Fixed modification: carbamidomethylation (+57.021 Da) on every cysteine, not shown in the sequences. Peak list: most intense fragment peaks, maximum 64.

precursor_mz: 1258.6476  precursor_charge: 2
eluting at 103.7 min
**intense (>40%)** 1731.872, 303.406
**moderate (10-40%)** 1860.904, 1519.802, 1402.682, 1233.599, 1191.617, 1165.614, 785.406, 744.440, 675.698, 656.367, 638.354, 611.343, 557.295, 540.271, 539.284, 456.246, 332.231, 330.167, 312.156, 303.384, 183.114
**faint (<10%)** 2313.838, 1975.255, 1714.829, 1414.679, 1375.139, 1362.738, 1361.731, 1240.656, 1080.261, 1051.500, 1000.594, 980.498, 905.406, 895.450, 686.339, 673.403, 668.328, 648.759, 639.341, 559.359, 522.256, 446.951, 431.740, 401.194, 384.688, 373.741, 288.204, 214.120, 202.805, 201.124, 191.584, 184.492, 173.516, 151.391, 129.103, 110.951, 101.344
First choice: VTELNVEPDGTGLSCSLANNIGKK
Certainty: 99%
PTMs: only the fixed ones | Theoretical neutral mass: 2515.2588 Da | Precursor error: +8.7 ppm | Intensity explained: 49% | Backbone bonds with an ion: 12 of 23 | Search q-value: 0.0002 | Taxon: Drosophila melanogaster | Observed mass: 2515.281 Da | Residues whose order the peaks leave open: V1-T2, L4-N5, P8-D9, G10-T11, G12-L13, S14-L17, N20-I21, G22-K24
Peaks accounted for:
y3	332.231
y5	559.359
y6	673.403
y7	744.440
y11	1191.617
y13	1361.731
y15	1519.802
y17	1731.872
y18	1860.904
y19²⁺	980.498
b2	201.124
b3	330.167
b5	557.295
b6	656.367
b7	785.406
y1-H2O	129.103
b2-H2O	183.114
b3-H2O	312.156
b5-H2O	539.284
b5-NH3	540.271
b6-H2O	638.354
b6-NH3	639.341
internal-NV	214.120
internal-ELNV	456.246
y13 iso1	1362.738

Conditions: Derived from Drosophila melanogaster. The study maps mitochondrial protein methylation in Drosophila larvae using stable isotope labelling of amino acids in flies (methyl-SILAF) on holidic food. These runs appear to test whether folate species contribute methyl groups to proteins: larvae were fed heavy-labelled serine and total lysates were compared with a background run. Digestion of the proteins employed trypsin. Precursor fragmentation: HCD.